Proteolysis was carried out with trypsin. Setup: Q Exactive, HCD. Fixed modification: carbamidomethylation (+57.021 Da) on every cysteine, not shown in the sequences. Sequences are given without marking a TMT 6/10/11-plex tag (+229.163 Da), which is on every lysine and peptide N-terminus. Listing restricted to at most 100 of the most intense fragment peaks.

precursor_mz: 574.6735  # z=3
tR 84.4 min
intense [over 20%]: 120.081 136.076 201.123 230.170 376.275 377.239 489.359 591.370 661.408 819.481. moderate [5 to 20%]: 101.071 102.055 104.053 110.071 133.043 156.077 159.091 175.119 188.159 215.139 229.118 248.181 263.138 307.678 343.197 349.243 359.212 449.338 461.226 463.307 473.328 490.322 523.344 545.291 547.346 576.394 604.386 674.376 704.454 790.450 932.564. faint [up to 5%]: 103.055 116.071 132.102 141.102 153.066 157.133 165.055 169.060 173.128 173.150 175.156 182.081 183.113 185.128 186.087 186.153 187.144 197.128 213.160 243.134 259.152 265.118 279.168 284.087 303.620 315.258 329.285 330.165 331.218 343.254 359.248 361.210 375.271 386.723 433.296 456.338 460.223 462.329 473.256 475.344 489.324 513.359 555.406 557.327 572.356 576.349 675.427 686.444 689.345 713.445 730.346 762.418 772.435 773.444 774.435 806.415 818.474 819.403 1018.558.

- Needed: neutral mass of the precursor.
  Evaluating 3 × (m/z − 1.00728) gives 1720.999 Da.

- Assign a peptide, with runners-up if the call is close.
    FLTIDIEGDIK | 99%

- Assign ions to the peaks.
  y1 = 376.28, b5 = 819.48, Imm-F = 120.08, tag ion = 230.17, y2 = 489.36, b3 = 591.37, y4 = 661.41, b1 = 377.24, internal ID-CO = 201.12, Imm-E = 102.06, y3 = 604.39, b2 = 490.32, y5 = 790.45, internal ID = 229.12, b4 = 704.45, internal LT = 215.14, a1 = 349.24, b6 = 932.56, internal IE = 243.13, internal LT-H2O = 197.13, internal LT-CO = 187.14, y5-H2O = 772.44, internal TID = 330.17, a2 = 462.33, y7 = 1018.56, y5-H2O^2+ = 386.72, b4-H2O = 686.44, y1-NH3 = 359.25